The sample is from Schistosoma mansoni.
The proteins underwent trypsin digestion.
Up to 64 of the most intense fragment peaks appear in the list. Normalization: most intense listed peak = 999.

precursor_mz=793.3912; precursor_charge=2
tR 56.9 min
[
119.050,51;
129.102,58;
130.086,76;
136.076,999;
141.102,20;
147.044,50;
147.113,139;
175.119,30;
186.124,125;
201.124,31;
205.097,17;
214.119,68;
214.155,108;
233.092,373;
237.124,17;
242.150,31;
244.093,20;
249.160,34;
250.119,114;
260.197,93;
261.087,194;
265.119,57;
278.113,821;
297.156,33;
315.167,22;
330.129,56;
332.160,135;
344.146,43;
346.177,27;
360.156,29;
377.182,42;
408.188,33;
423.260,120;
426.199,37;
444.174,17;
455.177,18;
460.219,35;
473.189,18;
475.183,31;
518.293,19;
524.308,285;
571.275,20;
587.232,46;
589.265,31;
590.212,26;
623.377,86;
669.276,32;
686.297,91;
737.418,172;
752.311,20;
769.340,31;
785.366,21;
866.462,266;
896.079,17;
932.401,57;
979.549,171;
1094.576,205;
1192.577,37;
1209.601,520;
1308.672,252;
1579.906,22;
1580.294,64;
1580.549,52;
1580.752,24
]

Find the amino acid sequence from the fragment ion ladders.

With m/z 793.3912 and charge 2+, the precursor has a neutral mass of 1584.768 Da.

y ladder from the C-terminus, baseline water + proton = 19.018:
y1 147.113: +128.095 = K
y2 260.197: +113.084 = L/I
y3 423.260: +163.063 = Y
y4 524.308: +101.048 = T
y5 623.377: +99.069 = V
y6 737.418: +114.041 = N
y7 866.462: +129.044 = E
y8 979.549: +113.087 = L/I
y9 1094.576: +115.027 = D
y10 1209.601: +115.025 = D
y11 1308.672: +99.071 = V
Gap from the last y ion to MH+: 277.10 = a gap that could be N + Y

b ladder as read from the N-terminus, with a proton (1.007) as the base:
b2 278.113: +277.106 = a gap that could be N + Y
b3 377.182: +99.069 = V

Result: [277.106 Da]VDDLENVTYLK, incomplete where a mass is shown. L stands for leucine or isoleucine, which have the same mass.

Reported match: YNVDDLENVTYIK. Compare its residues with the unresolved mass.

- YN: calculated 277.106, observed 277.106
The peptide's calculated mass is 1584.767 Da.

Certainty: 0.99
What each peak is: 136.08 is Y immonium, 278.11 is b2, 1209.60 is y10, 524.31 is y4, 866.46 is y7, 1308.67 is y11, 1094.58 is y9, 261.09 is b2-NH3, 737.42 is y6, 979.55 is y8, 147.11 is y1, 186.12 is internal-NV-CO, 423.26 is y3, 250.12 is a2, 260.20 is y2, 623.38 is y5, 130.09 is y1-NH3, 214.12 is internal-NV, 129.10 is y1-H2O, 265.12 is internal-TY, 330.13 is internal-VDD, 344.15 is internal-DDL, 377.18 is b3, 1192.58 is y10-NH3, 297.16 is internal-NVT-H2O, 475.18 is b4-NH3, 201.12 is internal-VT, 360.16 is b3-NH3, 590.21 is b5-NH3, 315.17 is internal-NVT, 244.09 is internal-EN, 473.19 is internal-DDLE, 237.12 is internal-TY-CO, 444.17 is internal-NVDD